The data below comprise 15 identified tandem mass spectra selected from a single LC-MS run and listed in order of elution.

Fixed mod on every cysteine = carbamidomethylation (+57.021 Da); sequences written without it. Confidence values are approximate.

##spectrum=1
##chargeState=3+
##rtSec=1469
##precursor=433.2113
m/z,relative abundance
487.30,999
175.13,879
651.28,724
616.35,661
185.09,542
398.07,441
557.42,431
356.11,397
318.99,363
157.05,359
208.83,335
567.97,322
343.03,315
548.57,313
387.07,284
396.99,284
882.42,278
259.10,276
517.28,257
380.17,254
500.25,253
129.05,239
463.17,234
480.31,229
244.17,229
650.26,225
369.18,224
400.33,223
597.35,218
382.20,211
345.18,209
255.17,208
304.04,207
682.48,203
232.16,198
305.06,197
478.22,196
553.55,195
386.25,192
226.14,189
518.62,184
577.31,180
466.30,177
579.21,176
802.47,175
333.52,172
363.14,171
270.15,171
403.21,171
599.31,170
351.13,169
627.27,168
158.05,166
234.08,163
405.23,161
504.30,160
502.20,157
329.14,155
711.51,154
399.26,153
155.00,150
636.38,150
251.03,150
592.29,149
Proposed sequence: SPSSHSVEAPSGR
Match probability: 99%
Formula: C52H84N18O21
Calculated mass: 1296.6058 Da
Precursor error: +4.8 ppm
Organism: Leishmania donovani
Fragment matches: 175.13 y1 +R; 232.16 y2 +G; 318.99 y3 +S; 208.83 y4++ +P; 487.30 y5 +A; 616.35 y6 +E; 802.47 y8 +SV; 343.03 y10+++ +SH; 557.42 y11++ +S; 185.09 b2 +SP; 882.42 b9; 599.31 y6-NH3; 478.22 b5-H2O; 157.05 a2 or y1-H2O; 244.17 a3 or y5++

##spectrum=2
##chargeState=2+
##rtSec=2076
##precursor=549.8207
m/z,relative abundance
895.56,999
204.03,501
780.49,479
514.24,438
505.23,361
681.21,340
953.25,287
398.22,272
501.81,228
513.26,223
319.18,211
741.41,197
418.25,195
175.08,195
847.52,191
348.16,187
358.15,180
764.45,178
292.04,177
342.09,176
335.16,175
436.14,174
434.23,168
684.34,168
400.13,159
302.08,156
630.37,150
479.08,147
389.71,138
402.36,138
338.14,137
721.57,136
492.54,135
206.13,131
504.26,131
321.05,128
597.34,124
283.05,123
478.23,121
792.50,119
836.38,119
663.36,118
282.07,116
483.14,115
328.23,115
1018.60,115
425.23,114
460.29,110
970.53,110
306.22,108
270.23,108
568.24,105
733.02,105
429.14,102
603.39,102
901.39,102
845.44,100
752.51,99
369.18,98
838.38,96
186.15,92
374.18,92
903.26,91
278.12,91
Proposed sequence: SNRPIIVDGK
Match probability: 99%
Formula: C47H83N15O15
Calculated mass: 1097.6193 Da
Precursor error: +6.9 ppm
Fragment matches: 204.03 y2 +GK; 319.18 y3 +D; 418.25 y4 +V; 741.41 y7 +PII; 358.15 b3 +SNR; 568.24 b5 +PI; 681.21 b6 +I; 780.49 b7 +V; 895.56 b8 +D; 186.15 y2-H2O; 302.08 y3-NH3; 513.26 y5-H2O; 514.24 y5-NH3; 663.36 b6-H2O

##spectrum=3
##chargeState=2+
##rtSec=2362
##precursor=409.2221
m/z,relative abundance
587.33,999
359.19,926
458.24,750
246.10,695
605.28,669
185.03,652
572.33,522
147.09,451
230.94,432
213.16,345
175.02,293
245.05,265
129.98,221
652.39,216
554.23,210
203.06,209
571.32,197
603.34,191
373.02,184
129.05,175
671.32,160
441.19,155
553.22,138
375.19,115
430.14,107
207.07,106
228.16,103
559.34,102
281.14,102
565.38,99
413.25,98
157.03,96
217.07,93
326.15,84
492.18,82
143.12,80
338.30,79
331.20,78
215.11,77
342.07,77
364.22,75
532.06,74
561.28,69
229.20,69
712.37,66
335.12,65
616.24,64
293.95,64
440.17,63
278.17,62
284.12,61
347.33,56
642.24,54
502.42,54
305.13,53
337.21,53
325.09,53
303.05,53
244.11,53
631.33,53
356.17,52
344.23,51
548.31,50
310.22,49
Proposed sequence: DDEVIVK
Match probability: 99%
Formula: C35H60N8O14
Calculated mass: 816.4229 Da
Precursor error: +8.2 ppm
Fragment matches: 147.09 y1 +K; 246.10 y2 +V; 359.19 y3 +I; 458.24 y4 +V; 587.33 y5 +E; 230.94 b2 +DD; 572.33 b5 +EVI; 671.32 b6 +V; 129.05 y1-H2O; 228.16 y2-H2O; 342.07 b3-H2O; 554.23 b5-H2O; 203.06 a2; 441.19 b4-H2O or y4-NH3

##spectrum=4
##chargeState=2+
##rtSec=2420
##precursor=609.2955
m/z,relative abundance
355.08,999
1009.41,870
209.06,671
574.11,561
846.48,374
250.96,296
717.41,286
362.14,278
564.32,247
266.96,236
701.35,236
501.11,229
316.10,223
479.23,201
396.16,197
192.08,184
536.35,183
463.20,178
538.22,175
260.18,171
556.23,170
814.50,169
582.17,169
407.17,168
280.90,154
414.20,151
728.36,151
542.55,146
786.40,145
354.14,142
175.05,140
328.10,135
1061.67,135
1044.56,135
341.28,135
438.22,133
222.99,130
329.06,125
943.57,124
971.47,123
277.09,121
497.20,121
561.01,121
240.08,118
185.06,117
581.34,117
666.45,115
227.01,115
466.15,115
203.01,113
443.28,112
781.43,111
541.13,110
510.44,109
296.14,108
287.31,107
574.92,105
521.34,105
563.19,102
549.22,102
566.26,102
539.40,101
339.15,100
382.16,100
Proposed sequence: AHYEEALQEK
Match probability: 99%
Formula: C53H80N14O19
Calculated mass: 1216.5724 Da
Precursor error: +3.3 ppm
Fragment matches: 717.41 y6; 846.48 y7 +E; 1009.41 y8 +Y; 574.11 y9++ +H; 209.06 b2 +AH; 501.11 b4 +YE; 701.35 b6 +EA; 814.50 b7 +L; 354.14 b3-H2O

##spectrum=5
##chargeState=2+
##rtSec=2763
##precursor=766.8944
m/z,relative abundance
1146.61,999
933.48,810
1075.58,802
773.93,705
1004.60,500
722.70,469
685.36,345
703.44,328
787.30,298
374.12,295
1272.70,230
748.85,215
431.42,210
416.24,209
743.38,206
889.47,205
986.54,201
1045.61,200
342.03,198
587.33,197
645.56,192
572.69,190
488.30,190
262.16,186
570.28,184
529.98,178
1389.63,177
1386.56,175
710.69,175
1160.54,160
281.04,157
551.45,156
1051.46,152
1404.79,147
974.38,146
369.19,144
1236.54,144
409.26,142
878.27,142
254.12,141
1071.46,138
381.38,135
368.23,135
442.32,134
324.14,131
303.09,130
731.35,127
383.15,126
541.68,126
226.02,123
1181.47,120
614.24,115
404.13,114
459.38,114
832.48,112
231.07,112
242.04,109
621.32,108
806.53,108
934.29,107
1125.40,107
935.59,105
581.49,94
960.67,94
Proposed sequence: LICAAATSTRPEDK
Match probability: 99%
Formula: C63H109N19O23S
Calculated mass: 1531.7664 Da
Precursor error: +5.1 ppm
Fragment matches: 262.16 y2 +DK; 488.30 y4 +PE; 832.48 y7 +STR; 933.48 y8 +T; 1004.60 y9 +A; 1075.58 y10 +A; 1146.61 y11 +A; 889.47 b9; 1045.61 b10 +R; 1386.56 b13 +PED; 986.54 y9-H2O; 369.19 b3-H2O; 934.29 y8 isotope

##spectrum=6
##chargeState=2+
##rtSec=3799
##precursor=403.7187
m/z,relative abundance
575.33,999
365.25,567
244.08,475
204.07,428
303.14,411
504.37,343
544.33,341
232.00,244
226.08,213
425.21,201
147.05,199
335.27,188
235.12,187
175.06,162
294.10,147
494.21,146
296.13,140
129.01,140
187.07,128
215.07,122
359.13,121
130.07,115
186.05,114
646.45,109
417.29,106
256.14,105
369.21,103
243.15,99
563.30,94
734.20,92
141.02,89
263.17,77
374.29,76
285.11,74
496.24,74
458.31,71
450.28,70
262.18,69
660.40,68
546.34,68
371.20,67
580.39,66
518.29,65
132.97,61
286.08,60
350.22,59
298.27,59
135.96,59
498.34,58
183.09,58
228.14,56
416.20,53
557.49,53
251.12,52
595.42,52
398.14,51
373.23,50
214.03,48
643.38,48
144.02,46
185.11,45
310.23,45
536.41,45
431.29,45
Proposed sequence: CAALFPK
Match probability: 98%
Formula: C37H59N9O9S
Calculated mass: 805.4156 Da
Precursor error: +8.9 ppm
Fragment matches: 147.05 y1 +K; 244.08 y2 +P; 504.37 y4 +LF; 575.33 y5 +A; 646.45 y6 +A; 232.00 b2 +CA; 303.14 b3 +A; 416.20 b4 +L; 563.30 b5 +F; 660.40 b6 +P; 129.01 y1-H2O; 226.08 y2-H2O; 373.23 y3-H2O; 214.03 b2-H2O; 285.11 b3-H2O; 398.14 b4-H2O; 132.97 a1; 204.07 a2

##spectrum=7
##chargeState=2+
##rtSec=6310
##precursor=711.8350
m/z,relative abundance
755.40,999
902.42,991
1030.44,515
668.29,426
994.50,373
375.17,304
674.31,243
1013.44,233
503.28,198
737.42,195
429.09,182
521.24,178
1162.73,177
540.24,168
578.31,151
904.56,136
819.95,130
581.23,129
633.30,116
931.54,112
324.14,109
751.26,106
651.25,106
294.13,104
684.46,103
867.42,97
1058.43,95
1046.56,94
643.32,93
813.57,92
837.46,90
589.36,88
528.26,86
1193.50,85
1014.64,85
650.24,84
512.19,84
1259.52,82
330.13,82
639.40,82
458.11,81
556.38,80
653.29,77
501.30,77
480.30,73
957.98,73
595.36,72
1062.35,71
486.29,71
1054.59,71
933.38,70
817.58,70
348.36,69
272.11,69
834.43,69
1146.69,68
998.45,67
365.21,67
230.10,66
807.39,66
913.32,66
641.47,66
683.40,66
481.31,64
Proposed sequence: GATYQFSSTDAFK
Match probability: 99%
Formula: C64H91N15O22
Calculated mass: 1421.6463 Da
Precursor error: +6.4 ppm
Organism: Leishmania donovani
Fragment matches: 294.13 y2 +FK; 480.30 y4 +DA; 581.23 y5 +T; 668.29 y6 +S; 755.40 y7 +S; 902.42 y8 +F; 1030.44 y9 +Q; 1193.50 y10 +Y; 683.40 y12++ +AT; 230.10 b3 +GAT; 521.24 b5 +YQ; 1058.43 b10; 1013.44 y9-NH3; 674.31 y12-H2O++; 375.17 b4-H2O; 503.28 b5-H2O; 650.24 b6-H2O; 1259.52 b12-NH3; 651.25 b6-NH3 or y6-NH3; 737.42 y7-H2O or b7-H2O

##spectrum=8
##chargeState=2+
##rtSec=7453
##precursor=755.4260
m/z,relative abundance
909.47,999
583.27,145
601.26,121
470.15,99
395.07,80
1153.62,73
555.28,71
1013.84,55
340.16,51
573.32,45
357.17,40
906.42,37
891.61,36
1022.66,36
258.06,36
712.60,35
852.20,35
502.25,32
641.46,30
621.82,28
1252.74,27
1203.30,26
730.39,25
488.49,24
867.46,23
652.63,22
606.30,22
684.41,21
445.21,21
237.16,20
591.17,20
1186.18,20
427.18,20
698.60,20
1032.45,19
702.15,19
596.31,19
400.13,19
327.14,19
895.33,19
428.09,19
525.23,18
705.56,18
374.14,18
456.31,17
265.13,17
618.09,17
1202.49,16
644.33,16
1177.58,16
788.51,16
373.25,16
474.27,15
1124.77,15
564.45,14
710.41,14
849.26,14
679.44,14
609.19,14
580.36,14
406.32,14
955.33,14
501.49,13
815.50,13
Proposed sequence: QEVMLPPGTTPVLK
Match probability: 99%
Formula: C68H116N16O20S
Calculated mass: 1508.8273 Da
Precursor error: +6.7 ppm
Organism: Leishmania donovani
Fragment matches: 909.47 y9; 1022.66 y10 +L; 1153.62 y11 +M; 1252.74 y12 +V; 258.06 b2 +QE; 357.17 b3 +V; 601.26 b5 +ML; 641.46 y6-NH3; 891.61 y9-H2O; 340.16 b3-NH3; 470.15 b4-H2O; 583.27 b5-H2O; 573.32 a5

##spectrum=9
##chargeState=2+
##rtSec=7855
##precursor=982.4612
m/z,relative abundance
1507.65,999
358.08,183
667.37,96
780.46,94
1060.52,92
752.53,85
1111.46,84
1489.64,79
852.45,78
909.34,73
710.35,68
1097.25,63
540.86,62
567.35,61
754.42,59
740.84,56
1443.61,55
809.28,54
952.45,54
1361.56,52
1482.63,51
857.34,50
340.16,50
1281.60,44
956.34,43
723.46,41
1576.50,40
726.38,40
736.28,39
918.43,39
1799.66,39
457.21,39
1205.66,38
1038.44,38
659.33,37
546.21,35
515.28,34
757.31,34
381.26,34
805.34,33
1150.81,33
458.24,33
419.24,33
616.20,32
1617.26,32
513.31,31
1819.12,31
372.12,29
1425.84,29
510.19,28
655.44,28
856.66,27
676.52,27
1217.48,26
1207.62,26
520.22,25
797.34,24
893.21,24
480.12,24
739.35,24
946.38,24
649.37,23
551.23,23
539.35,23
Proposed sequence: EVEVPEDQEELYDIEK
Match probability: 99%
Formula: C85H130N18O35
Calculated mass: 1962.8946 Da
Precursor error: +6.7 ppm
Fragment matches: 667.37 y5; 780.46 y6 +L; 1281.60 y10; 1507.65 y12 +PE; 754.42 y12++; 358.08 b3 +EVE; 457.21 b4 +V; 372.12 y3-NH3; 649.37 y5-H2O; 1489.64 y12-H2O; 340.16 b3-H2O; 1443.61 b12-NH3; 1799.66 b15-H2O; 655.44 a6

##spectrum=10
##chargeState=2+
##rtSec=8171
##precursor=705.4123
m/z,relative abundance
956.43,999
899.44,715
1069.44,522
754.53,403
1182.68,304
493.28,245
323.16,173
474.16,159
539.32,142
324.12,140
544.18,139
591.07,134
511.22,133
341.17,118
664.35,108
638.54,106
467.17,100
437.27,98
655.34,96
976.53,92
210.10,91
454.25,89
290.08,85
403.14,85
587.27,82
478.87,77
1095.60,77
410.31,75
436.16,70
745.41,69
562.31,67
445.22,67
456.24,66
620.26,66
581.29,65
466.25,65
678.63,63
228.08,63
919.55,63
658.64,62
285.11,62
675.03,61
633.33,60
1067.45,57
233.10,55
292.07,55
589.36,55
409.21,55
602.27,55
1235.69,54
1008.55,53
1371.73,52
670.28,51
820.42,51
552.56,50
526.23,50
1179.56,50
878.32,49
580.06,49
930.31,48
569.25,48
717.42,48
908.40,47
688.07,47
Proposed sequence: QVIIGPGSALALDR
Match probability: 99%
Formula: C62H108N18O19
Calculated mass: 1408.8038 Da
Precursor error: +4.4 ppm
Fragment matches: 290.08 y2 +DR; 403.14 y3 +L; 474.16 y4 +A; 587.27 y5 +L; 745.41 y7 +SA; 899.44 y9 +PG; 956.43 y10 +G; 478.87 y10++; 1069.44 y11 +I; 1182.68 y12 +I; 228.08 b2 +QV; 341.17 b3 +I; 454.25 b4 +I; 511.22 b5 +G; 1235.69 b13; 456.24 y4-H2O; 569.25 y5-H2O; 210.10 b2-H2O; 323.16 b3-H2O; 436.16 b4-H2O; 437.27 b4-NH3; 493.28 b5-H2O; 919.55 b10-NH3

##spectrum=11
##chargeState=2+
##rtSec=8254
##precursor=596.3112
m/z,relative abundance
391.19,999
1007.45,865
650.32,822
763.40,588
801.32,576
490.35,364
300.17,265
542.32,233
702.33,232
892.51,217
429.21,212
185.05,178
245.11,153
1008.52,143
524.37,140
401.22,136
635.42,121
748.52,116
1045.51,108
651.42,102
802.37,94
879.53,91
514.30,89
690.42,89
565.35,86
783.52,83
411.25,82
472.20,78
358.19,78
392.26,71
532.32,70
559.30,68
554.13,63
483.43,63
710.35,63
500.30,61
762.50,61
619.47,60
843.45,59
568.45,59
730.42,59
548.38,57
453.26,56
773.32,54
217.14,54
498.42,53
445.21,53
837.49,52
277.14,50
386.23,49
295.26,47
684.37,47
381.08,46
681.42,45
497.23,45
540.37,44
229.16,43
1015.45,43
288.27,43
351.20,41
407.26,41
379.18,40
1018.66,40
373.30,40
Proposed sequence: ALDELCVPFK
Match probability: 99%
Formula: C54H86N12O16S
Calculated mass: 1190.6005 Da
Precursor error: +6.1 ppm
Organism: Leishmania donovani
Fragment matches: 391.19 y3 +PFK; 490.35 y4 +V; 650.32 y5 +C; 763.40 y6 +L; 892.51 y7 +E; 1007.45 y8 +D; 185.05 b2 +AL; 300.17 b3 +D; 429.21 b4 +E; 542.32 b5 +L; 702.33 b6 +C; 801.32 b7 +V; 1045.51 b9 +PF; 277.14 y2-NH3; 373.30 y3-H2O; 472.20 y4-H2O; 411.25 b4-H2O; 524.37 b5-H2O; 684.37 b6-H2O; 401.22 a4; 514.30 a5; 392.26 y3 isotope; 651.42 y5 isotope; 802.37 b7 isotope; 1008.52 y8 isotope

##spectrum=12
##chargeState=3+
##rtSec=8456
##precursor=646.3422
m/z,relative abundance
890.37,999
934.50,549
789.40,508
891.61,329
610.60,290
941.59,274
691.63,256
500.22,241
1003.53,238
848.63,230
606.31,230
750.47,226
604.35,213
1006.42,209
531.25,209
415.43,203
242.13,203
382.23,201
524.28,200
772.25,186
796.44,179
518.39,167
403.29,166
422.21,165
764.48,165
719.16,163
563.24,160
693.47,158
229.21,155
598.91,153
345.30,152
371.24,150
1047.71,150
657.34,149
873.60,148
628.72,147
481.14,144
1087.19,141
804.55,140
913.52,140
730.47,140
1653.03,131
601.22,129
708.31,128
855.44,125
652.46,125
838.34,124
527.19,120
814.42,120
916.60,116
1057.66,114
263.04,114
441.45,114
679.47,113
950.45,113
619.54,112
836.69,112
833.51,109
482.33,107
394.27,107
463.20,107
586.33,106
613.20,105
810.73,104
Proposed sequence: LKEEYASLITYVEHNK
Match probability: 90%
Formula: C88H137N21O28
Calculated mass: 1935.9942 Da
Precursor error: +5.5 ppm
Fragment matches: 527.19 y4; 789.40 y6 +YV; 890.37 y7 +T; 1003.53 y8 +I; 848.63 y14++; 242.13 b2 +LK; 371.24 b3 +E; 500.22 b4 +E; 934.50 b8; 524.28 b9++ +I

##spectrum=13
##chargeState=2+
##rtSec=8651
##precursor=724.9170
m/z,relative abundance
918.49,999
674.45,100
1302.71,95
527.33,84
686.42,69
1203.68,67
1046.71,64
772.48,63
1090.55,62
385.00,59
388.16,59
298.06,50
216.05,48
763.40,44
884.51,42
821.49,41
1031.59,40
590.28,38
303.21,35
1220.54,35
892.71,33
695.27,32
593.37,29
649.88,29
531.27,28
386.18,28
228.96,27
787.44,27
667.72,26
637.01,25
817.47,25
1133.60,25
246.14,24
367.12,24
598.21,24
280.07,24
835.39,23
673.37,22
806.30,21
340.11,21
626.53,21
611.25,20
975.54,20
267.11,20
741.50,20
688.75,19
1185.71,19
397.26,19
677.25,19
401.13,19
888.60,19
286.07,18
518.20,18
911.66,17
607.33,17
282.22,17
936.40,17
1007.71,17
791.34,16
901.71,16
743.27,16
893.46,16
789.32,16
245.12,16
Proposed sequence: DLSSKPFFPALVK
Match probability: 99%
Formula: C70H109N15O18
Calculated mass: 1447.8075 Da
Precursor error: +8.2 ppm
Fragment matches: 246.14 y2 +VK; 527.33 y5 +PAL; 674.45 y6 +F; 821.49 y7 +F; 918.49 y8 +P; 1046.71 y9 +K; 1133.60 y10 +S; 531.27 b5; 1090.55 b10; 1302.71 b12 +LV; 298.06 b3-H2O; 611.25 b6-NH3

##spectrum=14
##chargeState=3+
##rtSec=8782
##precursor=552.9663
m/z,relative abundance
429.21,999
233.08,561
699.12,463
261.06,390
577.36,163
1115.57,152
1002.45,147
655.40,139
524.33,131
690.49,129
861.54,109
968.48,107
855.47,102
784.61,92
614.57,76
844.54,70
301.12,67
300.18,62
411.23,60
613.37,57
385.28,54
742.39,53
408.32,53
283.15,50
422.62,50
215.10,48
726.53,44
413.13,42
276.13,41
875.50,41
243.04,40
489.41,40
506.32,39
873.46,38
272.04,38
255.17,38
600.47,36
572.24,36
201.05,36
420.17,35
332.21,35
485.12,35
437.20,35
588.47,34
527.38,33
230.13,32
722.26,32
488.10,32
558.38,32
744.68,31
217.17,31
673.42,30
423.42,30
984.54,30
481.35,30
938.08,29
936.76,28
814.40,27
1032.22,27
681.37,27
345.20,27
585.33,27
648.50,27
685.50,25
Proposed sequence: FIFQHAEELLPGGAK
Match probability: 99%
Formula: C78H117N19O21
Calculated mass: 1655.8671 Da
Precursor error: +6.0 ppm
Fragment matches: 332.21 y4; 429.21 y5 +P; 655.40 y7 +LL; 784.61 y8 +E; 984.54 y10 +AE; 699.12 y13++ +FQH; 261.06 b2 +FI; 408.32 b3 +F; 673.42 b5 +QH; 873.46 b7 +AE; 437.20 b7++; 1002.45 b8 +E; 1115.57 b9 +L; 558.38 b9++; 524.33 y6-H2O; 855.47 b7-H2O; 233.08 a2

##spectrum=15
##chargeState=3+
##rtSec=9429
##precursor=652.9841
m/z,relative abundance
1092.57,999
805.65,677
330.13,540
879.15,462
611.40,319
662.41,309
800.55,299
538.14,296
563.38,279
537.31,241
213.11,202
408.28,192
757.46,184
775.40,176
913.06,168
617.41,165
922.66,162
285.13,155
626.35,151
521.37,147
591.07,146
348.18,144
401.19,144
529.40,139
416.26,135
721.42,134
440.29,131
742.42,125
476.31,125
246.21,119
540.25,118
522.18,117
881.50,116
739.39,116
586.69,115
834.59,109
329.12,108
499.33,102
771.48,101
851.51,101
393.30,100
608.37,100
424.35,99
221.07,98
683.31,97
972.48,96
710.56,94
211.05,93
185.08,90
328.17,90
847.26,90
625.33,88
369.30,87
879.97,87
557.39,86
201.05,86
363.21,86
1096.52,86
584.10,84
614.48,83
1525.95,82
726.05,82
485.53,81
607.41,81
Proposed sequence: ISFPFFISSM(ox)TGGEAHGR
Match probability: 99%
Formula: C88H129N23O26S
Calculated mass: 1955.9200 Da
Precursor error: +5.4 ppm
Organism: Leishmania donovani
Fragment matches: 185.08 y3++ +HGR; 440.29 y4 +A; 285.13 y5++ +E; 626.35 y6 +G; 683.31 y7 +G; 805.65 y15++; 879.15 y16++ +F; 922.66 y17++ +S; 201.05 b2 +IS; 348.18 b3 +F; 739.39 b6 +PFF; 608.37 y6-H2O; 330.13 b3-H2O; 721.42 b6-H2O; 369.30 y3 or y11+++

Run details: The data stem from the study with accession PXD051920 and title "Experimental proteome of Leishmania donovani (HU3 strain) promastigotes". Species sampled: Leishmania donovani. Sample details: strain: HU3; material: promastigote cells; time: mid-logarithmic growth phase; medium: RPMI with 10% fetal bovine serum and hemin. Proteins were digested with trypsin. Recorded on LTQ Orbitrap Velos. Expect fragment mass errors of up to 0.5 m/z.